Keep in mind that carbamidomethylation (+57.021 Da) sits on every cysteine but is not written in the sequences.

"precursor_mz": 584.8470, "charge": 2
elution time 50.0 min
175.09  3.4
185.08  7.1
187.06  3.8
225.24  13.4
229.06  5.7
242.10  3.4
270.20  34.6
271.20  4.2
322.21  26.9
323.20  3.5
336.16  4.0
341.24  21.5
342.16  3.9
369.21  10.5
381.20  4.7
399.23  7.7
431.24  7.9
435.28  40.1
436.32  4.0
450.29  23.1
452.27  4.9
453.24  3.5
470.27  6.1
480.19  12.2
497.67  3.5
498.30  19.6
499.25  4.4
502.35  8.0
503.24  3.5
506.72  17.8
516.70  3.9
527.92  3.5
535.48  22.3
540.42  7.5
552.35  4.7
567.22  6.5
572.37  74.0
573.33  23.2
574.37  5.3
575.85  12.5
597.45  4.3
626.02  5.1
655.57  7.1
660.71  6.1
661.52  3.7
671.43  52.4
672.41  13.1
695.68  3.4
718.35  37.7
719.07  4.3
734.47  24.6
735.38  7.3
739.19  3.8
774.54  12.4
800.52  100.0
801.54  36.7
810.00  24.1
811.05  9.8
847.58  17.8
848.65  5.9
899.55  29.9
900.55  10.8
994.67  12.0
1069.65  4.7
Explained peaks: y1 +R at 175.09, y2 +F at 322.21, y3 +L at 435.28, y4 +H at 572.37, y5 +V at 671.43, y6 +E at 800.52, y7 +V at 899.55, y7++ at 450.29, y8++ +L at 506.72, y9 +G at 1069.65, y9++ at 535.48, b3 +VGL at 270.20, b4 +V at 369.21, b5 +E at 498.30, b6 +V at 597.45, b7 +H at 734.47, b8 +L at 847.58, a4 at 341.24, b9 or y8-H2O at 994.67, prec-H2O++ at 575.85, y3 isotope at 436.32, b5 isotope at 499.25, y4 isotope at 573.33, y5 isotope at 672.41, b7 isotope at 735.38, y6 isotope at 801.54, b8 isotope at 848.65, y7 isotope at 900.55
Peptide call: VGLVEVHLFR [99%]
Modified residues: none | Monoisotopic mass: 1167.6764 Da | Cleavages seen: 9 of 9 | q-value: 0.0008 | Measured neutral mass: 1167.679 Da

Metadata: Source organism: Cutibacterium granulosum DSM 20700. Digestion protease: trypsin. MS/MS on Orbitrap Fusion Lumos, fragmentation by CID. Fragment tolerance: 0.5 m/z.